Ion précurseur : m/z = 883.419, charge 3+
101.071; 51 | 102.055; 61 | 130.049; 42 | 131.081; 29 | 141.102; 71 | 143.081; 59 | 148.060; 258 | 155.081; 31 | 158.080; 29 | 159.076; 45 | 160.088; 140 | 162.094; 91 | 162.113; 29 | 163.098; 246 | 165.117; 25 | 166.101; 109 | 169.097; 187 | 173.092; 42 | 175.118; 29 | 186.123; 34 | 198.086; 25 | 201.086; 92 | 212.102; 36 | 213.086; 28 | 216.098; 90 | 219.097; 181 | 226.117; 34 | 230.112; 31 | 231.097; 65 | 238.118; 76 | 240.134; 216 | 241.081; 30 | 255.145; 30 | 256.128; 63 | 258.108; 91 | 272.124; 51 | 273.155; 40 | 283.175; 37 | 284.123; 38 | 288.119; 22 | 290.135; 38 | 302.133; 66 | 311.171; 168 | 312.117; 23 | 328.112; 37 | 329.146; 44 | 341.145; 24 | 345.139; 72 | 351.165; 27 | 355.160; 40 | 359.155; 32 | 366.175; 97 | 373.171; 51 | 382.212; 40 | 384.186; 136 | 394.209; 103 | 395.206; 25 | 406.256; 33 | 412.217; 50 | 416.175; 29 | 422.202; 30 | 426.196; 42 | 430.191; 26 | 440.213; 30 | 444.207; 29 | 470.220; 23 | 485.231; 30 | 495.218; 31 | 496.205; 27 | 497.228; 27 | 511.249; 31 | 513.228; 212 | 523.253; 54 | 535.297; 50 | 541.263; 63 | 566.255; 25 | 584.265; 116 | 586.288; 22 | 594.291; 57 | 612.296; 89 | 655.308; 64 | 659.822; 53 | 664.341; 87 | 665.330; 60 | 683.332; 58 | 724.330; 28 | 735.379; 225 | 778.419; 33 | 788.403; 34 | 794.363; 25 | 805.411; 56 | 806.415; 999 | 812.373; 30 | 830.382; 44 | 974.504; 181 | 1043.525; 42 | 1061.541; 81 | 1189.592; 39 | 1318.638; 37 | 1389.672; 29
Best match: (itraq8)-TEEAAPASQEAASAEAPAAATEAAE
Assignment confidence: 99%
Calculated monoisotopic mass: 2647.2404 Da; Explained intensity: 59%; Bonds covered: 14 of 24; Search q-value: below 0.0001; Neutral mass: 2647.235 Da; Order not fixed by the main ion series: P6-A7, A12-A16, P17-E22
Ions assigned:
101.071: immonium Q
102.055: immonium E
130.049: y1-H2O
148.060: y1
201.086: y2-H2O
212.102: AAS-H2O internal
219.097: y2
230.112: AAS internal
238.118: PAS-H2O internal
240.134: AAP internal
256.128: PAS internal
272.124: y3-H2O
284.123: ATE-H2O internal
288.119: SAE internal
290.135: y3
302.133: ATE internal
311.171: AAPA internal
329.146: QEA internal
345.139: SQE internal
359.155: EAAS internal
373.171: AATE internal
384.186: PASQ internal
406.256: b1
412.217: PAAAT internal
416.175: ASQE internal
513.228: PASQE internal
535.297: b2
541.263: PAAATE internal
584.265: PASQEA internal
664.341: b3
735.379: b4
778.419: a5
788.403: b5-H2O
806.415: b5
812.373: y9-H2O
830.382: y9
974.504: b7
1043.525: b8-H2O
1061.541: b8
1189.592: b9
1318.638: b10
1389.672: b11

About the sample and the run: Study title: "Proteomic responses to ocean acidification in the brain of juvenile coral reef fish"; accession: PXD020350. The sample comes from Acanthochromis polyacanthus. The sample: material: whole brain; time: juvenile, 5 weeks old; extract: protein, tryptic peptides, SCX fractionated; mixed channels: control and elevated CO2 (short-term, long-term, inter-generational) for sensitive and tolerant parental phenotypes. Digest: trypsin. The instrument used was Q Exactive HF.